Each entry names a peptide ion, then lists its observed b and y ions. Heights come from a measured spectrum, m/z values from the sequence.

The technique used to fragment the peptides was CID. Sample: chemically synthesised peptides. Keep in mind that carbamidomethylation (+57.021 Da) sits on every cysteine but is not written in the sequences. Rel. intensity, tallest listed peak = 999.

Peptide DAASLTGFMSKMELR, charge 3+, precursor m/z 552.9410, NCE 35
187.071 = 110 <b2>
258.108 = 90 <b3>
288.203 = 70 <y2>
345.140 = 50 <b4>
417.246 = 40 <y3>
447.730 = 30 <y7++>
458.225 = 40 <b5>
521.265 = 40 <y8++>
548.286 = 20 <y4>
600.299 = 210 <y10++>
620.789 = 70 <b12++>
656.841 = 310 <y11++>
676.381 = 20 <y5>
685.310 = 20 <b13++>
700.357 = 789 <y12++>
735.876 = 999 <y13++>
763.413 = 30 <y6>
771.394 = 10 <y14++>
894.454 = 10 <y7>

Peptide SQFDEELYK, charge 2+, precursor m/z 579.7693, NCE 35
216.098 = 310 <b2>
276.655 = 30 <y4++>
310.176 = 60 <y2>
363.166 = 70 <b3>
423.260 = 50 <y3>
472.224 = 30 <y7++>
478.193 = 20 <b4>
536.253 = 40 <y8++>
552.303 = 70 <y4>
607.236 = 10 <b5>
681.345 = 60 <y5>
736.278 = 10 <b6>
796.372 = 220 <y6>
849.362 = 30 <b7>
943.441 = 999 <y7>
1012.426 = 30 <b8>

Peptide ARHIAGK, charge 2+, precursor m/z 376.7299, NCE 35
147.113 = 220 <y1>
194.631 = 10 <y4++>
204.134 = 440 <y2>
228.146 = 220 <b2>
239.648 = 210 <b4++>
263.161 = 300 <y5++>
275.171 = 420 <y3>
303.677 = 130 <b6++>
341.211 = 210 <y6++>
365.204 = 390 <b3>
388.255 = 90 <y4>
478.288 = 500 <b4>
525.314 = 180 <y5>
549.326 = 999 <b5>
606.347 = 659 <b6>

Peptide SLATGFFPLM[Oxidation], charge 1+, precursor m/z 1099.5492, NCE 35
376.190 = 999 <y3>
523.258 = 629 <y4>
577.298 = 45 <b6>
670.327 = 90 <y5>
724.366 = 539 <b7>
727.348 = 79 <y6>
821.419 = 45 <b8>
828.396 = 528 <y7>
899.433 = 303 <y8>
934.503 = 359 <b9>

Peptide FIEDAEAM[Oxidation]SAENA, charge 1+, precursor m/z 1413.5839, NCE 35
505.229 = 10 <b4>
576.266 = 30 <b5>
638.245 = 100 <y6>
705.309 = 80 <b6>
709.282 = 190 <y7>
776.346 = 190 <b7>
838.325 = 90 <y8>
909.362 = 100 <y9>
923.382 = 549 <b8>
1010.414 = 310 <b9>
1024.389 = 70 <y10>
1081.451 = 759 <b10>
1153.431 = 140 <y11>
1210.493 = 989 <b11>
1324.536 = 999 <b12>

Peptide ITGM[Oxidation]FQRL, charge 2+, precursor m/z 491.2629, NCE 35
215.139 = 250 <b2>
272.160 = 10 <b3>
288.203 = 300 <y2>
355.686 = 40 <y5++>
384.197 = 160 <y6++>
416.262 = 360 <y3>
419.196 = 120 <b4>
425.716 = 629 <b7++>
434.721 = 559 <y7++>
563.330 = 340 <y4>
566.264 = 50 <b5>
694.323 = 90 <b6>
710.365 = 90 <y5>
767.387 = 999 <y6>
850.424 = 50 <b7>
868.435 = 130 <y7>

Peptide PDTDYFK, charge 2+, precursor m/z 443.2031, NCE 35
147.113 = 100 <y1>
213.087 = 290 <b2>
294.181 = 100 <y2>
314.135 = 80 <b3>
429.162 = 569 <b4>
457.245 = 599 <y3>
572.271 = 120 <y4>
592.225 = 110 <b5>
673.319 = 999 <y5>
739.293 = 120 <b6>
788.346 = 829 <y6>

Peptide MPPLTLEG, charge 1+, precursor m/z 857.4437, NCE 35
326.153 = 30 <b3>
439.237 = 130 <b4>
540.285 = 170 <b5>
629.350 = 280 <y6>
653.369 = 789 <b6>
726.403 = 180 <y7>
782.412 = 999 <b7>

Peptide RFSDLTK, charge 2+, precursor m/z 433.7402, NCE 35
147.113 = 160 <y1>
248.160 = 120 <y2>
304.177 = 30 <b2>
355.690 = 10 <y6++>
360.687 = 50 <b6++>
361.245 = 599 <y3>
391.209 = 40 <b3>
476.271 = 10 <y4>
506.236 = 999 <b4>
563.304 = 50 <y5>
619.320 = 330 <b5>
710.372 = 40 <y6>
720.367 = 539 <b6>